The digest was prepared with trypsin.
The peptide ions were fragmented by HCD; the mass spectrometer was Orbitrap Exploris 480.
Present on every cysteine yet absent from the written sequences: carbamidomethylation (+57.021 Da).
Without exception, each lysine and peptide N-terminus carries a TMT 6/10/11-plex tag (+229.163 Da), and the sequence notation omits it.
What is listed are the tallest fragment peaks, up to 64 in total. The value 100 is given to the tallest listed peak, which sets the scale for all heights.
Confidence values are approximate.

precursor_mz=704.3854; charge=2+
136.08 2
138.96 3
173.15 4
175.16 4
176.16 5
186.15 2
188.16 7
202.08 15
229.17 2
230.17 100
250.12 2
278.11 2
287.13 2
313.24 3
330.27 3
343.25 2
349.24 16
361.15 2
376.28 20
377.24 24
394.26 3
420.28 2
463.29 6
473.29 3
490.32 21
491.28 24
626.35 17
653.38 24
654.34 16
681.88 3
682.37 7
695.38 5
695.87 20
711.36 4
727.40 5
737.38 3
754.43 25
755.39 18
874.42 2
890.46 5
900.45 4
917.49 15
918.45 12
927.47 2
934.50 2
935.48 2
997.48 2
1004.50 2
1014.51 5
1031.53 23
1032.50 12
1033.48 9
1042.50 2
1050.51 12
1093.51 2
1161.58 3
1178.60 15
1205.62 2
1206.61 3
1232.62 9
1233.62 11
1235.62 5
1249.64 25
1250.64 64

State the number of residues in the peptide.
7 amino acid residues.

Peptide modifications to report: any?
Nope.

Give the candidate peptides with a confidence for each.
FNYTYNK, probability 0.99

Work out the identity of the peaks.
y_1	376.28
y_2	490.32
y_3	653.38
y_4	754.43
y_5	917.49
y_6	1031.53
b_1	377.24
b_2	491.28
b_3	654.34
b_4	755.39
b_5	918.45
b_6	1032.50
y_2-NH3	473.29
b_4-H2O	737.38
b_5-H2O	900.45
a_1	349.24
a_2	463.29
a_3	626.35
a_4	727.40
a_5	890.46
a_6	1004.50
p-H2O++	695.38
p-NH3++	695.87
int NY-CO	250.12
int NY	278.11
Y immonium	136.08
whole tag	230.17

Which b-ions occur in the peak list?
b1, b2, b3, b4, b5 and b6.

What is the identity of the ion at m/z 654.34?
The m/z 654.34 peak is b_3, meaning the first 3 residues (FNY), charge 1+.

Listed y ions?
y1, y2, y3, y4, y5 and y6.